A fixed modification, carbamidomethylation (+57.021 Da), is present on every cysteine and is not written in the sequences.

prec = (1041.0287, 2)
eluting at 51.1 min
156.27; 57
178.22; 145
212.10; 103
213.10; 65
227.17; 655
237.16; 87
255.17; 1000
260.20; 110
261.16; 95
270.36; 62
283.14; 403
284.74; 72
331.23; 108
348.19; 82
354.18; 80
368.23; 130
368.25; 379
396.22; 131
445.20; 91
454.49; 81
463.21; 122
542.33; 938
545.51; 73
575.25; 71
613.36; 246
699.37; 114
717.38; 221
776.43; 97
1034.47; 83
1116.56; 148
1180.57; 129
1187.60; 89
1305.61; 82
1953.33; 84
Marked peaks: 260.20 (y2), 331.23 (y3), 542.33 (y5), 613.36 (y6), 776.43 (y7), 1180.57 (y10), 255.17 (b2), 368.25 (b3), 717.38 (b6), 1116.56 (y10-CH4SO), 1187.60 (y11-CH4SO), 237.16 (b2-H2O), 699.37 (b6-H2O), 227.17 (a2), 212.10 (internal PN), 261.16 (internal IF), 283.14 (internal APN), 348.19 (internal IFS), 354.18 (internal APNA), 396.22 (internal PNAI), 463.21 (internal IFSD)
Potential peptides:
  [+42.0106]-IVIFSDLAEQM[+15.9949]YAPNAIK, fairly high, 90%
Mods: acetylation on the N-terminus and oxidation on M11
Calculated mass: 2080.0551 Da
Protein match: Two component transcriptional regulator, LuxR family (Fjoh_1791, A5FJ00)
Residues: 78-95
Taxon: Flavobacterium johnsoniae

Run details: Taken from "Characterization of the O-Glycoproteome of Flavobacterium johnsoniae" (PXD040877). The origin of the sample is Flavobacterium johnsoniae UW101. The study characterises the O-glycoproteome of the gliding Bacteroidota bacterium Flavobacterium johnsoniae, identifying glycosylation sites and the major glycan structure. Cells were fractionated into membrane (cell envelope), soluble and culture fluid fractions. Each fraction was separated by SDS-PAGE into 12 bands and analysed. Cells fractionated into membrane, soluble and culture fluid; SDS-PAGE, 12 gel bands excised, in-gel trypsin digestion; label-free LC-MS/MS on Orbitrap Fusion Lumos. Digestion protease: trypsin. MS/MS acquired on Orbitrap Fusion Lumos.